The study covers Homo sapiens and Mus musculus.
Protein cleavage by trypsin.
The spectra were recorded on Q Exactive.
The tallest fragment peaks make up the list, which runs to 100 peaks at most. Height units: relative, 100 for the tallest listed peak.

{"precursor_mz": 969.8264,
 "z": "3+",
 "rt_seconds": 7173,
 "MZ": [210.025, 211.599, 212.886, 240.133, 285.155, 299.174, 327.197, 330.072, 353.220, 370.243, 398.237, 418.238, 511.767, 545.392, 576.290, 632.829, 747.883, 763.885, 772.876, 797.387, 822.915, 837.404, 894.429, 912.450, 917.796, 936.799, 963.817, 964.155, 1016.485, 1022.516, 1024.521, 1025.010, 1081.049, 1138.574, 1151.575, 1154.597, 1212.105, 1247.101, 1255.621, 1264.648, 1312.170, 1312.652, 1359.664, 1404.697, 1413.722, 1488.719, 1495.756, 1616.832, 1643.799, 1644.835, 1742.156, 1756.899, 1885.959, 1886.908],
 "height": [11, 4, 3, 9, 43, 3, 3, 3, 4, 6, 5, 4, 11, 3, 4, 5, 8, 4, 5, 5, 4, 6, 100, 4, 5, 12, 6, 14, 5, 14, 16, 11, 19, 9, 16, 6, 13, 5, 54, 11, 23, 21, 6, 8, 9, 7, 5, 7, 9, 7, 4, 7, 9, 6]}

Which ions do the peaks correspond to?
y4: 418.238
y7: 797.387
y8: 894.429
y9: 1022.516
y9^2+: 511.767
y10: 1151.575
y10^2+: 576.290
y11: 1264.648
y11^2+: 632.829
y13^2+: 747.883
y18^2+: 1024.521
y19^2+: 1081.049
y20^2+: 1138.574
y21^2+: 1212.105
y22^2+: 1255.621
y23^2+: 1312.170
y24^3+: 917.796
y25^2+: 1404.697
y25^3+: 936.799
b3: 285.155
b4: 398.237
b13: 1413.722
b14^2+: 772.876
b15: 1643.799
b16: 1756.899
b17: 1885.959
y22-NH3^2+: 1247.101
b14-H2O^2+: 763.885
a4: 370.243
parent-H2O^3+: 963.817
parent-NH3^3+: 964.155

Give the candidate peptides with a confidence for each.
1. VGQISFDLPRQGDMVLEKPYSEATAR [99%]